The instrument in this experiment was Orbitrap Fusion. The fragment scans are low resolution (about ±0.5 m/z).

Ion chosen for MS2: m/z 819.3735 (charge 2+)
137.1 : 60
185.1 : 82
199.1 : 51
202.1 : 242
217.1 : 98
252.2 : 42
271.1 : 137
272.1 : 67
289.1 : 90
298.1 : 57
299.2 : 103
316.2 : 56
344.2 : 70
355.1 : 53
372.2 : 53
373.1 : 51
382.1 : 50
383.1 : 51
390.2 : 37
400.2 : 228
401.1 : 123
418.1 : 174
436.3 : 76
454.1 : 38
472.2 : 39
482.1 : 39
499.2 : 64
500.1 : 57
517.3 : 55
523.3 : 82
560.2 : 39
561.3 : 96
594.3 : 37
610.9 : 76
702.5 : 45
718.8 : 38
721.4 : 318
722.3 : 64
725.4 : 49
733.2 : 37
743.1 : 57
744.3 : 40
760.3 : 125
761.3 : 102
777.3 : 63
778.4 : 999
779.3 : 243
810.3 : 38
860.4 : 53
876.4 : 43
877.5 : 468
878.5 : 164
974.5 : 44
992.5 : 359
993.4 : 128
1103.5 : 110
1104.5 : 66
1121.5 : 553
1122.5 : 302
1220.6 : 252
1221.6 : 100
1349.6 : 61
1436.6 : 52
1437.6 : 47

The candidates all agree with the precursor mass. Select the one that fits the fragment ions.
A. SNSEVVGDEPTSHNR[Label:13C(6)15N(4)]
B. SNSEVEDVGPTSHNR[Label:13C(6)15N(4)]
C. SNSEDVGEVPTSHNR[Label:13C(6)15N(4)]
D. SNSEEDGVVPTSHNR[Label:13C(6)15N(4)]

B = SNSEVEDVGPTSHNR[Label:13C(6)15N(4)].

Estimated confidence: almost certain, 99%
Marked peaks: 299.2 [y2]; 436.3 [y3]; 523.3 [y4]; 721.4 [y6]; 778.4 [y7]; 877.5 [y8]; 992.5 [y9]; 1121.5 [y10]; 561.3 [y10++]; 1220.6 [y11]; 610.9 [y11++]; 1349.6 [y12]; 202.1 [b2]; 289.1 [b3]; 418.1 [b4]; 517.3 [b5]; 760.3 [y7-H2O]; 974.5 [y9-H2O]; 1103.5 [y10-H2O]; 271.1 [b3-H2O]; 400.2 [b4-H2O]; 499.2 [b5-H2O]; 390.2 [a4]; 185.1 [b2-NH3 or y1]; 810.3 [precursor-H2O++]; 722.3 [y6 M+1]; 779.3 [y7 M+1]; 878.5 [y8 M+1]; 993.4 [y9 M+1]; 1122.5 [y10 M+1]; 1221.6 [y11 M+1]